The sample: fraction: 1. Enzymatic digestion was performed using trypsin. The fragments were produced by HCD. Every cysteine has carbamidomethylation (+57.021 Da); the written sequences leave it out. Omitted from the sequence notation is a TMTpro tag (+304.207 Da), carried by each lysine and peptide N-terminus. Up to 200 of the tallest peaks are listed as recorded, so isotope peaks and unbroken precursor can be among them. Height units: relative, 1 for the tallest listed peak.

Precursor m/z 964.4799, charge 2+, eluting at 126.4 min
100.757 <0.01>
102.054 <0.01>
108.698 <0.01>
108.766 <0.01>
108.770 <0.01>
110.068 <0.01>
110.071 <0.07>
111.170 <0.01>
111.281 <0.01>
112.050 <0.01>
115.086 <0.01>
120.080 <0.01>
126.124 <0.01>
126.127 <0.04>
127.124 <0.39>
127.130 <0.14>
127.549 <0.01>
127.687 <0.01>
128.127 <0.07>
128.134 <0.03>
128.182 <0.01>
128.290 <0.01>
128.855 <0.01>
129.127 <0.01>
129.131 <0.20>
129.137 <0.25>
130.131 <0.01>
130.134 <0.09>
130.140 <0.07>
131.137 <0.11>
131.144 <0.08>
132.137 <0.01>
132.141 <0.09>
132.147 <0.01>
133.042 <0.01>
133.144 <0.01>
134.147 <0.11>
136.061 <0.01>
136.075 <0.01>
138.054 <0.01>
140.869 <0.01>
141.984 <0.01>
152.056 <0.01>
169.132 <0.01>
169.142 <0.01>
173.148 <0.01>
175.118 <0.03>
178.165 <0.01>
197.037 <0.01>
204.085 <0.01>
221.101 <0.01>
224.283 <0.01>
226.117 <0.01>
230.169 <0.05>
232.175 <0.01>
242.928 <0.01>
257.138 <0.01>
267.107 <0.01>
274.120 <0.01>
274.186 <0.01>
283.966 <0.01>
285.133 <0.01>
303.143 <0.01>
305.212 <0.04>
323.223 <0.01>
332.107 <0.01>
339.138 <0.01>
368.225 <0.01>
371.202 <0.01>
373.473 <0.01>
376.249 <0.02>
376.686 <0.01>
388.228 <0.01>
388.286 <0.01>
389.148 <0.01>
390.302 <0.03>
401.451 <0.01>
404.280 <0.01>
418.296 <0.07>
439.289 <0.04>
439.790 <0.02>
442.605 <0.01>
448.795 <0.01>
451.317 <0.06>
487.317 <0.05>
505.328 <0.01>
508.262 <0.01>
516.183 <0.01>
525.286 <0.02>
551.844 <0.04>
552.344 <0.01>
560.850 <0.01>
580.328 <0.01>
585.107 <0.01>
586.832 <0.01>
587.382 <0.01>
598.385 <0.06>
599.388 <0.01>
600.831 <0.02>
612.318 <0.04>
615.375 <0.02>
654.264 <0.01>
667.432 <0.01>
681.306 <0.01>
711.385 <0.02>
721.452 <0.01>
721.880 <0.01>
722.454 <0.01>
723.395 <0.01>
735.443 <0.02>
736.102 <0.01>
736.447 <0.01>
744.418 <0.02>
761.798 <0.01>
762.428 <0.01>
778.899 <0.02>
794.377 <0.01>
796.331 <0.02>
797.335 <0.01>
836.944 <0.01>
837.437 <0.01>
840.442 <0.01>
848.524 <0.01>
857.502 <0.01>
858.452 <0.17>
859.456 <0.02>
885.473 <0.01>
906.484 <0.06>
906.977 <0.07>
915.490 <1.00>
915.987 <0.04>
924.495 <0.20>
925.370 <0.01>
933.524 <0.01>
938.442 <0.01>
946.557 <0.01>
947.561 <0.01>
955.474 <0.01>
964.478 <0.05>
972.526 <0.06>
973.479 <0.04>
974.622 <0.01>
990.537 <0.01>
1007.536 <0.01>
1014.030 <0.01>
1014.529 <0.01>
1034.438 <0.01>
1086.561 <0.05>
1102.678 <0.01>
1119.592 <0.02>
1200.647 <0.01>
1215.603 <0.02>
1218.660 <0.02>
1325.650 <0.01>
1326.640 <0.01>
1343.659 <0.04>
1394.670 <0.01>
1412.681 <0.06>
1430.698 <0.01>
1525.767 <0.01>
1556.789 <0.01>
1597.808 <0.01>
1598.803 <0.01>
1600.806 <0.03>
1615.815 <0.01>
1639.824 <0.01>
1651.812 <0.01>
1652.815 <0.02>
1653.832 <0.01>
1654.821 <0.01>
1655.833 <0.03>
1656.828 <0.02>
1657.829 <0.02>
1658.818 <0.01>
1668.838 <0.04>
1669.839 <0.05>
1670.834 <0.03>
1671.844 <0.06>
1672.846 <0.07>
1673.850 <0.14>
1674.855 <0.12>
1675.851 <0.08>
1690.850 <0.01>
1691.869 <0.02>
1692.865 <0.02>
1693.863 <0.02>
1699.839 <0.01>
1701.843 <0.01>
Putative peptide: LS[Phospho]QELDFVSHNVR
Est. probability: 99%
Competing matches: none
Modifications: phosphorylation on S2; Formula: C75[13C]7H132N21[15N]2O28P; Precursor error: -3.8 ppm; Bonds covered: 12 of 12; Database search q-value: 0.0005; Measured neutral mass: 1926.945 Da
Annotated peaks:
mz,ion
102.054,Imm-E
110.071,Imm-H
120.080,Imm-F
126.124,reporter ion
126.127,reporter ion
127.124,reporter ion
127.130,reporter ion
128.127,reporter ion
128.134,reporter ion
129.127,reporter ion
129.131,reporter ion
129.137,reporter ion
130.131,reporter ion
130.134,reporter ion
130.140,reporter ion
131.137,reporter ion
131.144,reporter ion
132.137,reporter ion
132.141,reporter ion
132.147,reporter ion
133.144,reporter ion
134.147,reporter ion
175.118,y(1)
274.186,y(2)
305.212,cleaved tag
339.138,int SHN
371.202,y(3)-NH3
388.228,y(3)
390.302,a(1)
418.296,b(1)
487.317,b(2)-H3PO4
508.262,y(4)-NH3
525.286,y(4)
612.318,y(5)
615.375,b(3)-H3PO4
711.385,y(6)
721.880,b(10)-H3PO4++
744.418,b(4)-H3PO4
778.899,b(11)-H3PO4++
840.442,y(7)-H2O
857.502,b(5)-H3PO4
858.452,y(7)
859.456,y(7) M+1
915.490,precursor-H3PO4++
915.987,precursor-H3PO4++ M+1
938.442,b(5)-NH3
955.474,b(5)
964.478,precursor++
972.526,b(6)-H3PO4
973.479,y(8)
1086.561,y(9)
1119.592,b(7)-H3PO4
1215.603,y(10)
1218.660,b(8)-H3PO4
1325.650,y(11)-H2O
1326.640,y(11)-NH3
1343.659,y(11)
1412.681,y(12)-H3PO4
1556.789,b(11)-H3PO4